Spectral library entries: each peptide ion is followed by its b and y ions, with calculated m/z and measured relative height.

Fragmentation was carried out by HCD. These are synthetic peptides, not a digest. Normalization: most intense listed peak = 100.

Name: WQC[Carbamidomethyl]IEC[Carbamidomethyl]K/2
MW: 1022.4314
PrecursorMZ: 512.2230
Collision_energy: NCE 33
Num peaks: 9
147.11 50 y1
307.14 100 y2
315.15 19 b2
419.18 6 y6^2
436.19 33 y3
475.18 7 b3
549.27 22 y4
709.30 90 y5
837.36 30 y6

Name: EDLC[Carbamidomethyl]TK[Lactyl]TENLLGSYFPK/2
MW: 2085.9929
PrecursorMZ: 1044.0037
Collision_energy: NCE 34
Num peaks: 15
147.11 21 y1
244.17 100 y2
245.08 53 b2
358.16 17 b3
391.23 35 y3
554.30 11 y4
641.33 12 y5
698.35 40 y6
811.43 16 y7
924.52 6 y8
1038.56 9 y9
1167.60 12 y10
1268.65 18 y11
1468.77 7 y12
1569.82 4 y13

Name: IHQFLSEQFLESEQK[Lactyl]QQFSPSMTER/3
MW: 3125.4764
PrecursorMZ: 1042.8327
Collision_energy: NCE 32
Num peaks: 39
175.12 43 y1
251.15 20 b2
304.16 9 y2
379.21 13 b3
404.19 2 y7^2
405.21 39 y3
526.28 13 b4
536.25 13 y4
565.79 4 b9^2
605.78 7 y10^2
622.33 6 b10^2
623.28 5 y5
639.36 27 b5
686.85 1 b11^2
720.33 100 y6
726.39 5 b6
807.37 81 y7
855.44 7 b7
858.92 5 b14^2
954.43 66 y8
983.49 17 b8
998.97 3 y16^2
1023.00 4 b16^2
1082.49 42 y9
1087.03 3 b17^2
1130.56 12 b9
1210.55 35 y10
1243.65 14 b10
1244.57 5 y20^2
1252.61 2 b20^2
1372.69 18 b11
1410.67 15 y11
1438.67 2 y23^2
1459.72 1 b12
1476.69 2 b24^2
1538.73 7 y12
1588.76 6 b13
1716.82 5 b14
1916.94 4 b15

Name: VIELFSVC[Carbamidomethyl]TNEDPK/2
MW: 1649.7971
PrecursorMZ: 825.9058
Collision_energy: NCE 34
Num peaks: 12
147.11 33 y1
213.16 100 b2
244.17 65 y2
342.20 87 b3
359.19 8 y3
455.29 17 b4
602.28 12 y5
703.33 7 y6
863.36 19 y7
962.42 16 y8
1049.46 23 y9
1196.53 16 y10